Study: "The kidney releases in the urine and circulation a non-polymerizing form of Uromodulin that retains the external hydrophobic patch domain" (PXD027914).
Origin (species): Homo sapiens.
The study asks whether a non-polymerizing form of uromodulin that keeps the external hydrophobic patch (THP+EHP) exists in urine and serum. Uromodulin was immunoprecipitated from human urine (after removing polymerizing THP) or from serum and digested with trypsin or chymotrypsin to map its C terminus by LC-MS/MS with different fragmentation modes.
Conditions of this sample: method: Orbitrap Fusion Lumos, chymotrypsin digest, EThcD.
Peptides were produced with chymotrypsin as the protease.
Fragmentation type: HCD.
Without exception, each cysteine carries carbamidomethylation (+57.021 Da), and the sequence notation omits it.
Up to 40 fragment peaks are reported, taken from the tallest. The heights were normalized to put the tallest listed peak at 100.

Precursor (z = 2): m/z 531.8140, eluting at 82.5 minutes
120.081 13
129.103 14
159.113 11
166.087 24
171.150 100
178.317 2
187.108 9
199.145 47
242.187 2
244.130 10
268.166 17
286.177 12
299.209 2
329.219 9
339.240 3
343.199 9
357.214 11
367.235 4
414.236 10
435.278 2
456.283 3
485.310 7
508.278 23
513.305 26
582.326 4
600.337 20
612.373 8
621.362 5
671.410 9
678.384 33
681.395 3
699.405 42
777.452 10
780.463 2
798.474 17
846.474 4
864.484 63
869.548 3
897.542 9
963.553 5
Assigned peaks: 166.087 y1 | 508.278 y4 | 621.362 y5 | 678.384 y6 | 777.452 y7 | 864.484 y8 | 963.553 y9 | 199.145 b2 | 286.177 b3 | 798.474 b8 | 897.542 b9 | 846.474 y8-H2O | 268.166 b3-H2O | 367.235 b4-H2O | 780.463 b8-H2O | 171.150 a2 | 869.548 a9 | 159.113 int VS-CO | 187.108 int VS | 242.187 int IK | 244.130 int KD | 299.209 int GIK | 343.199 int KDV | 357.214 int IKD | 414.236 int GIKD | 456.283 int IKDV | 120.081 F immonium
Proposed peptide: VVSVGIKDVF
Probability: 99%
Modified residues: none | Share of listed intensity explained: 75% | Cleavages seen: 8 of 9 | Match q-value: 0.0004 | Taxon: Homo sapiens | Termini: one end was not made by the enzyme | Residues whose order the peaks leave open: K7-D8